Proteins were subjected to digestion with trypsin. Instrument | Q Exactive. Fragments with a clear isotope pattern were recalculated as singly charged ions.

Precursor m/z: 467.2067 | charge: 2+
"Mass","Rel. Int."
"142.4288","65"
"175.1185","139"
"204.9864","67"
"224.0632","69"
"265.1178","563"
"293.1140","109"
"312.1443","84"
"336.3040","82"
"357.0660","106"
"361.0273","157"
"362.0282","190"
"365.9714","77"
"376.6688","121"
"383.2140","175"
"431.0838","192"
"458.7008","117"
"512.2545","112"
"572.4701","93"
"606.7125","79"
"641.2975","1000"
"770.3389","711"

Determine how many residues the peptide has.
7 residues.

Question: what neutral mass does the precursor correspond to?
That works out to 932.399 Da: (m/z − 1.00728) × 2.

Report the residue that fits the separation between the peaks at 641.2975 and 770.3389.
The step is 129.0414; glutamate (E) has residue mass 129.0426 and matches it.

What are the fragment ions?
mz,ion
175.1185,y1
265.1178,a2
293.1140,b2
312.1443,y5-H2O++
376.6688,y6-H2O++
383.2140,y3
512.2545,y4
641.2975,y5
770.3389,y6

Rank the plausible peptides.
YEEEAHR [almost certain, 99%]

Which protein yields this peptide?
Keratin, type II cytoskeletal 78 (KRT78, Q8N1N4), residues 201 to 207.